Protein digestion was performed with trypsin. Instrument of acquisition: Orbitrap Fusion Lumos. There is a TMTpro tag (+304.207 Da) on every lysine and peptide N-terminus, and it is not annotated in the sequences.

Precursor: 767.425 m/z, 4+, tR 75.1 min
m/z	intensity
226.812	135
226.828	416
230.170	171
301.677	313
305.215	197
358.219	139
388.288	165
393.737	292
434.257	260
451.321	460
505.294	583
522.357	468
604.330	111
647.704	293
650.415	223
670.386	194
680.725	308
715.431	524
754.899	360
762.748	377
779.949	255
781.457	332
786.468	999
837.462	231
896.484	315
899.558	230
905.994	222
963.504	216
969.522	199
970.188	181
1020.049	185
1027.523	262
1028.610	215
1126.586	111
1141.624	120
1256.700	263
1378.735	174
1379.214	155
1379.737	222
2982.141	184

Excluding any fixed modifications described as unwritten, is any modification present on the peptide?
Yes. The peptide carries the following: deamidation on N15.

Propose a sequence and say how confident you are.
EAPLAIELDHDKVMN[Deamidated]MQAK
Match confidence: 99%

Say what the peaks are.
  451.32 y1
  522.36 y2
  650.42 y3
  781.46 y4
  896.48 y5
  1027.52 y6
  1126.59 y7
  779.95 y8^2+
  837.46 y9^2+
  905.99 y10^2+
  604.33 y10^3+
  963.50 y11^2+
  1020.05 y12^2+
  434.26 b1
  505.29 b2
  715.43 b4
  786.47 b5
  899.56 b6
  1256.70 b9
  754.90 b11^2+
  647.70 b12^3+
  680.73 b13^3+
  762.75 b15^3+
  305.22 tag ion

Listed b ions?
b1, b2, b4, b5, b6, b9, b11, b12, b13 and b15.

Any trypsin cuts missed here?
Yes; the enzyme missed 1, after K12.